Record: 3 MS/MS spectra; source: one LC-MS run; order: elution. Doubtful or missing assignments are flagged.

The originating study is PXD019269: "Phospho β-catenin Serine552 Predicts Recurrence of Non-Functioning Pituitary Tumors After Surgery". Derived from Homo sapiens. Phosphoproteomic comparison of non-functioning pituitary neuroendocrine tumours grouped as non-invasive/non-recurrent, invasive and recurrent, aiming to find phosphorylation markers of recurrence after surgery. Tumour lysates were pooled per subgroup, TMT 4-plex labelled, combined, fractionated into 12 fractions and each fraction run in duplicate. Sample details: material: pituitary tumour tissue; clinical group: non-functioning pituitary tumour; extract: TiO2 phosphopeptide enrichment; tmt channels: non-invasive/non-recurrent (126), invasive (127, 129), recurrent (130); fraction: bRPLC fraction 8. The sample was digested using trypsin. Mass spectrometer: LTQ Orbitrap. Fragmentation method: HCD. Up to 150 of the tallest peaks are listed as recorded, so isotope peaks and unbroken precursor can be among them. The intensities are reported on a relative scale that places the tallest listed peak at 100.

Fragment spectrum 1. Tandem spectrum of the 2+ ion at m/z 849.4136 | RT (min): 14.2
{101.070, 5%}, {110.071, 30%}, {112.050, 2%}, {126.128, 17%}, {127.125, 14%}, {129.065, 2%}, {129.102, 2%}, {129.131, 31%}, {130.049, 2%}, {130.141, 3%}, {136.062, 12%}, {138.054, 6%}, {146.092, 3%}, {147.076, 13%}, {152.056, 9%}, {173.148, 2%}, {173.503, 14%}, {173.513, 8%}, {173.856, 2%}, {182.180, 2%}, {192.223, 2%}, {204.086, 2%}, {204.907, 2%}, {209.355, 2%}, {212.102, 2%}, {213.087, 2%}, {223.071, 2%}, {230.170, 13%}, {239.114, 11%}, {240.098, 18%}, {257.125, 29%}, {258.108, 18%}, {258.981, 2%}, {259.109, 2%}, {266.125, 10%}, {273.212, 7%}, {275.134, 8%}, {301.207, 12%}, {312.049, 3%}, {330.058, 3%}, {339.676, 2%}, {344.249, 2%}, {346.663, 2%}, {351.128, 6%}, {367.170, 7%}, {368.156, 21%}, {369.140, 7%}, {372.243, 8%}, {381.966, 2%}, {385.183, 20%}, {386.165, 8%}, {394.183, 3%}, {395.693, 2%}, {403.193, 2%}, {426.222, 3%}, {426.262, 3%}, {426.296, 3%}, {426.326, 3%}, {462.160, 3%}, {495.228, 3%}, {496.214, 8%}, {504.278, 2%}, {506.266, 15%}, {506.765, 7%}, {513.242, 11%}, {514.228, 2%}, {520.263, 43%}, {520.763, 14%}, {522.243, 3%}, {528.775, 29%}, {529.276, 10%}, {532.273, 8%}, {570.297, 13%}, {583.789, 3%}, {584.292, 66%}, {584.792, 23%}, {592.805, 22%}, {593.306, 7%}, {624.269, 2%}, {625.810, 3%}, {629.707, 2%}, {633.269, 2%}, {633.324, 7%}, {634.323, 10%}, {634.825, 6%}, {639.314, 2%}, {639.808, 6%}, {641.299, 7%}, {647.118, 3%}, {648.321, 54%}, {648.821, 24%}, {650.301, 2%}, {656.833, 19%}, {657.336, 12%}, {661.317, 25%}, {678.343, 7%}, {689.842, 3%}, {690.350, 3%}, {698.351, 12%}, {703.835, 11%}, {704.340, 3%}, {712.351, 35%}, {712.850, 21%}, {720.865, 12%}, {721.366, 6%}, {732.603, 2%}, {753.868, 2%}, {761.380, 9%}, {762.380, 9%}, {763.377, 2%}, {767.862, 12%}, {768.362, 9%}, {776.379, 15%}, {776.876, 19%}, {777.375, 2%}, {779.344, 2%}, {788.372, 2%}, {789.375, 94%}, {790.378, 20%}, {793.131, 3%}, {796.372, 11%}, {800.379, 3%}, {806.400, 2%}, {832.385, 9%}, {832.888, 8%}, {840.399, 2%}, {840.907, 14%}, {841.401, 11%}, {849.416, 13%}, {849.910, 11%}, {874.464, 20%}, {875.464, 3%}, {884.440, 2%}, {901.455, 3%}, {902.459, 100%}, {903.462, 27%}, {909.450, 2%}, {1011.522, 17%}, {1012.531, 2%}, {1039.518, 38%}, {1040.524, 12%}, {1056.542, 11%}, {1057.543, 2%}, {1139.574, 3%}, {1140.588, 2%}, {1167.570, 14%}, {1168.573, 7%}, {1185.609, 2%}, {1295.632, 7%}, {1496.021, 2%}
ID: [TMT6plex]-AAC[Carbamidomethyl]EQLHQQQQQ
Chance of being right: 99%
Observed mass: 1696.813 Da
Stretches of unproven order: none
Fragment annotation:
| m/z | ion |
|---|---|
| 101.070 | Imm-Q |
| 110.071 | Imm-H |
| 126.128 | reporter ion |
| 127.125 | reporter ion |
| 129.065 | y1-H2O |
| 129.131 | reporter ion |
| 130.141 | reporter ion |
| 147.076 | y1 |
| 230.170 | whole tag |
| 257.125 | y2-H2O |
| 258.108 | y2-NH3 |
| 259.109 | y2-NH3 iso1 |
| 266.125 | int HQ |
| 273.212 | a1 |
| 275.134 | y2 |
| 301.207 | b1 |
| 344.249 | a2 |
| 372.243 | b2 |
| 385.183 | y3-H2O |
| 386.165 | y3-NH3 |
| 394.183 | int HQQ |
| 403.193 | y3 |
| 504.278 | a3 |
| 513.242 | y4-H2O |
| 514.228 | y4-NH3 |
| 520.263 | b7++ |
| 520.763 | b7++ iso1 |
| 522.243 | int HQQQ |
| 532.273 | b3 |
| 584.292 | b8++ |
| 584.792 | b8++ iso1 |
| 633.324 | a4 |
| 639.314 | b9-H2O++ |
| 639.808 | b9-NH3++ |
| 648.321 | b9++ |
| 648.821 | b9++ iso1 |
| 661.317 | b4 |
| 703.835 | b10-NH3++ |
| 704.340 | b10-NH3++ iso1 |
| 712.351 | b10++ |
| 712.850 | b10++ iso1 |
| 761.380 | a5 |
| 762.380 | a5 iso1 |
| 763.377 | a5 iso2 |
| 767.862 | b11-NH3++ |
| 768.362 | b11-NH3++ iso1 |
| 776.379 | b11++ |
| 776.876 | b11++ iso1 |
| 777.375 | b11++ iso2 |
| 779.344 | y6-NH3 |
| 789.375 | b5 |
| 790.378 | b5 iso1 |
| 796.372 | y6 |
| 840.907 | parent-NH3++ |
| 841.401 | parent-NH3++ iso1 |
| 849.416 | parent++ |
| 849.910 | parent++ iso1 |
| 874.464 | a6 |
| 875.464 | a6 iso1 |
| 902.459 | b6 |
| 903.462 | b6 iso1 |
| 909.450 | y7 |
| 1011.522 | a7 |
| 1012.531 | a7 iso1 |
| 1039.518 | b7 |
| 1040.524 | b7 iso1 |
| 1139.574 | a8 |
| 1167.570 | b8 |
| 1168.573 | b8 iso1 |
| 1295.632 | b9 |

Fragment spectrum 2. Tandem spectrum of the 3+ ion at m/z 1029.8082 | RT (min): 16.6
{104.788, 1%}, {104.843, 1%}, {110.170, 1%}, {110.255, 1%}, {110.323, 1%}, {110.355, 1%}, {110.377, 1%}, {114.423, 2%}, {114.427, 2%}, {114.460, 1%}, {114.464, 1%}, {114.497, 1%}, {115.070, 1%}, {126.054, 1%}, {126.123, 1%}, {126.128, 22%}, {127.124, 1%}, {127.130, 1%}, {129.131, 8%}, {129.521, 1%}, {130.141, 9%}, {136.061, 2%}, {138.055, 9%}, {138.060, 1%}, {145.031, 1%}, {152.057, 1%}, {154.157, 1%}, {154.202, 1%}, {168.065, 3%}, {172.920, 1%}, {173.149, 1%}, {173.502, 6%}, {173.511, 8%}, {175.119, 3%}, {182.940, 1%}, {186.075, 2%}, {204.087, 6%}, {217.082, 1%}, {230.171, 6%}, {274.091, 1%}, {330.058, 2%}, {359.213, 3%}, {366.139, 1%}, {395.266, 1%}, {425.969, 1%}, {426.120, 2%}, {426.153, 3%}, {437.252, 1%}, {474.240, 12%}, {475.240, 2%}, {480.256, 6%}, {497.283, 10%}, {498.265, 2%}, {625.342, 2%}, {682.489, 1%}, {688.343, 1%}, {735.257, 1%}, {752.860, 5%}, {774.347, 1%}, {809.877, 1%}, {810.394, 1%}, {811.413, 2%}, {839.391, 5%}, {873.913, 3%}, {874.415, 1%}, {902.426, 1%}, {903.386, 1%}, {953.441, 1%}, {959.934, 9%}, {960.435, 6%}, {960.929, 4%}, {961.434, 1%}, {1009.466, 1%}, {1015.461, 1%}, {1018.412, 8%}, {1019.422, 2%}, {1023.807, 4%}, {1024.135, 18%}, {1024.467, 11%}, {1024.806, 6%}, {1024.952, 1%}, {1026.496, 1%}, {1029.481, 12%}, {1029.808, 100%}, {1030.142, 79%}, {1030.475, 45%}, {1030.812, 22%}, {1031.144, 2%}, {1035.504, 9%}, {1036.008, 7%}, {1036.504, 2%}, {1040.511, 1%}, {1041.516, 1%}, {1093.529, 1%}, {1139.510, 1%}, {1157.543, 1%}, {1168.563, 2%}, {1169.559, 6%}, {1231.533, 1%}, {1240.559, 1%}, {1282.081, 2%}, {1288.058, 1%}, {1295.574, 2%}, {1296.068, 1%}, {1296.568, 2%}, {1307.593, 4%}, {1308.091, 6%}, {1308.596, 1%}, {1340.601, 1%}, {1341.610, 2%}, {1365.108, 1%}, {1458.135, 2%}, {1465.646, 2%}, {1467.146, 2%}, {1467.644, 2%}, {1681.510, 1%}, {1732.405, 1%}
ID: [TMT6plex]-EDGNEEDK[TMT6plex]ENQGDETQGQ[Deamidated]QPPQR
Chance of being right: 75%
Lower-ranked matches: [TMT6plex]-EDGNEEDK[TMT6plex]ENQGDETQ[Deamidated]GQQPPQR - 10%; [TMT6plex]-EDGNEEDK[TMT6plex]ENQGDETQGQQ[Deamidated]PPQR - 10%
The fragments leave the site open.
Observed mass: 3086.403 Da
Fragment annotation for the first candidate:
| m/z | ion |
|---|---|
| 126.123 | reporter ion |
| 126.128 | reporter ion |
| 127.124 | reporter ion |
| 127.130 | reporter ion |
| 129.131 | reporter ion |
| 130.141 | reporter ion |
| 175.119 | y1 |
| 230.171 | whole tag |
| 359.213 | b1 |
| 474.240 | b2 |
| 475.240 | b2 iso1 |
| 480.256 | y4-NH3 |
| 497.283 | y4 |
| 625.342 | y5 |
| 688.343 | b8++ |
| 752.860 | b9++ |
| 774.347 | b5 |
| 809.877 | b10++ |
| 811.413 | y7 |
| 873.913 | b11++ |
| 874.415 | b11++ iso1 |
| 902.426 | b12++ |
| 903.386 | b6 |
| 959.934 | b13++ |
| 960.435 | b13++ iso1 |
| 960.929 | b13++ iso2 |
| 961.434 | b13++ iso3 |
| 1015.461 | b14-H2O++ |
| 1018.412 | b7 |
| 1019.422 | b7 iso1 |
| 1023.807 | parent-H2O+++ |
| 1024.135 | parent-NH3+++ |
| 1024.467 | parent-NH3+++ iso1 |
| 1024.806 | parent-NH3+++ iso2 |
| 1026.496 | y16-H2O++ |
| 1029.808 | parent+++ |
| 1030.142 | parent+++ iso1 |
| 1030.475 | parent+++ iso2 |
| 1030.812 | parent+++ iso3 |
| 1035.504 | y16++ |
| 1036.008 | y16++ iso1 |
| 1036.504 | y16++ iso2 |
| 1040.511 | y9 |
| 1041.516 | y9 iso1 |
| 1157.543 | y18++ |
| 1169.559 | y10 |
| 1307.593 | y21++ |
| 1308.091 | y21++ iso1 |
| 1308.596 | y21++ iso2 |
| 1341.610 | y12 |
| 1365.108 | y22++ |

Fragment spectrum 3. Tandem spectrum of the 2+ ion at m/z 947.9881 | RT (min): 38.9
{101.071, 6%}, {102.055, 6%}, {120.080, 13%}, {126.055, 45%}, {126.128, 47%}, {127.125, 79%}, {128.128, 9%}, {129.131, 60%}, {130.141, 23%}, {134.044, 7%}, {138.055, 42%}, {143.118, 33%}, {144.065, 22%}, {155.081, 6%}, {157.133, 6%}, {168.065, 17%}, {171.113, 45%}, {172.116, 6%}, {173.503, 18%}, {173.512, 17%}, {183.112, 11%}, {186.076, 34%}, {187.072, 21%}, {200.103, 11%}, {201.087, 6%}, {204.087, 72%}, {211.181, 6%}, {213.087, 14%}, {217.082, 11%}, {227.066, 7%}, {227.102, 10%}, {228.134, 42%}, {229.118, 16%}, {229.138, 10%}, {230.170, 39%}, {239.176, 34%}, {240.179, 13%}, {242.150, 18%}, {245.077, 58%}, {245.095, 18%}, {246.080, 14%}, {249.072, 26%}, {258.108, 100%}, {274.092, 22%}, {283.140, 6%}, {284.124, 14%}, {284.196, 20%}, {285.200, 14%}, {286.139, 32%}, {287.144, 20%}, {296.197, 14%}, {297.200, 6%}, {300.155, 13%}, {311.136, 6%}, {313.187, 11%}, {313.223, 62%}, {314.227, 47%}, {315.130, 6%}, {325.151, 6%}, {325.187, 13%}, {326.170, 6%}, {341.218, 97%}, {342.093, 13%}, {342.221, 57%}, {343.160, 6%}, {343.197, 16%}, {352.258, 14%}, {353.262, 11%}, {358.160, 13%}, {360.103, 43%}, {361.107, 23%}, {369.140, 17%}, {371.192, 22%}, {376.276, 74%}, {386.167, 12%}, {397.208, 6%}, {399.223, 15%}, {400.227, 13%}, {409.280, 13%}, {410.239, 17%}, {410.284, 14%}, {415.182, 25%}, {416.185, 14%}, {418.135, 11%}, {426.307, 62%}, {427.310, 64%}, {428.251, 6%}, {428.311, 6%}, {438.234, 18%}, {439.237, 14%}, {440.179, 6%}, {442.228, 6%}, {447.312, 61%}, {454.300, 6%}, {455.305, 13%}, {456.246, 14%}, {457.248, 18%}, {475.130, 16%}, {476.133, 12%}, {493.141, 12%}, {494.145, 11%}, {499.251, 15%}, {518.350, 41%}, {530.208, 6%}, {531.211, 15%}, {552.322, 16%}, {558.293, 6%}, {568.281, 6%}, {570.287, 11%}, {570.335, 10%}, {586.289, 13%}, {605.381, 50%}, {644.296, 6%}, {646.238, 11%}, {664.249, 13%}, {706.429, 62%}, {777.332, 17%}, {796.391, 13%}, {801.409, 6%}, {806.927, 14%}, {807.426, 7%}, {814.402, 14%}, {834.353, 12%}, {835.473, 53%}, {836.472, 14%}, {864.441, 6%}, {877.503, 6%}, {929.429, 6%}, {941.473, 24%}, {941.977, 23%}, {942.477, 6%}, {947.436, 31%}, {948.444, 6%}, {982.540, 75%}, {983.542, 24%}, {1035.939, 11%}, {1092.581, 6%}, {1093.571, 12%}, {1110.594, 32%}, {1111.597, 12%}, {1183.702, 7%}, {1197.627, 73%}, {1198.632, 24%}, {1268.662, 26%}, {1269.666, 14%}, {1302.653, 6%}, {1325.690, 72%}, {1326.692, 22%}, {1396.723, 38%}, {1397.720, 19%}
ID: ADALQAGASQFETSAAK[TMT6plex]
Chance of being right: 99%
Observed mass: 1893.962 Da
Stretches of unproven order: A1-D2
Fragment annotation:
| m/z | ion |
|---|---|
| 101.071 | Imm-Q |
| 102.055 | Imm-E |
| 120.080 | Imm-F |
| 126.128 | reporter ion |
| 127.125 | reporter ion |
| 128.128 | reporter ion |
| 129.131 | reporter ion |
| 130.141 | reporter ion |
| 187.072 | b2 |
| 200.103 | int AGA |
| 230.170 | whole tag |
| 258.108 | b3 |
| 300.155 | int DAL |
| 313.187 | int ALQ |
| 343.197 | a4 |
| 371.192 | b4 |
| 376.276 | y1 |
| 447.312 | y2 |
| 499.251 | b5 |
| 518.350 | y3 |
| 570.287 | b6 |
| 605.381 | y4 |
| 706.429 | y5 |
| 835.473 | y6 |
| 836.472 | y6 iso1 |
| 982.540 | y7 |
| 983.542 | y7 iso1 |
| 1092.581 | y8-H2O |
| 1093.571 | y8-NH3 |
| 1110.594 | y8 |
| 1111.597 | y8 iso1 |
| 1197.627 | y9 |
| 1198.632 | y9 iso1 |
| 1268.662 | y10 |
| 1269.666 | y10 iso1 |
| 1325.690 | y11 |
| 1326.692 | y11 iso1 |
| 1396.723 | y12 |
| 1397.720 | y12 iso1 |